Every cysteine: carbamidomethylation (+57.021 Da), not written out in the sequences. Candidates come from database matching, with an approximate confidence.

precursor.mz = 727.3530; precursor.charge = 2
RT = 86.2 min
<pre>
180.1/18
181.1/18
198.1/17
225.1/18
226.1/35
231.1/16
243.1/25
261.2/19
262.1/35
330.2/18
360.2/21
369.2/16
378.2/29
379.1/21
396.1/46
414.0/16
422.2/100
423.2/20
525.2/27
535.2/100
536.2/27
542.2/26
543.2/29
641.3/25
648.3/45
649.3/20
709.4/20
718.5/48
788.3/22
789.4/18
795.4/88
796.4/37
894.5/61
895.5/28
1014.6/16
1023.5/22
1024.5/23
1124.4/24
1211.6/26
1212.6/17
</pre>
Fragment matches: b2-18 225.1, b2-17 226.1, b2 243.1, y2 262.1, b3 330.2, b4-17 414.0, y3 422.2, y3 iso1 423.2, y4 535.2, y4 iso1 536.2, b5-18 542.2, b5-17 543.2, b6-18 641.3, y5 648.3, y5 iso1 649.3, precursor-18^2+ 718.5, b7-18 788.3, y6 795.4, y6 iso1 796.4, y7 894.5, y7 iso1 895.5, b9-18 1014.6, y8 1023.5, y9 1124.4, y10 1211.6, y10 iso1 1212.6
Candidate sequences:
#1 QNSTEVFILCDK (very high)
Modifications: only the fixed ones | Chemical formula: C62H100N16O22S | Share of listed intensity explained: 75% | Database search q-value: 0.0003

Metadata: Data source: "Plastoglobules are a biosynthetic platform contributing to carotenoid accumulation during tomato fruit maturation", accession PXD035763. Organism of origin: Solanum lycopersicum. Plastoglobules isolated by sucrose gradient flotation, acetone precipitated, miST digestion with LysC/trypsin, SCX cleanup, nanoLC-MS/MS on Orbitrap Exploris 480. Experimental condition: strain: Micro-Tom; material: fruit plastoglobules. The protease used was trypsin. The measurements were made on Orbitrap Exploris 480. Fragment tolerance: 0.5 m/z.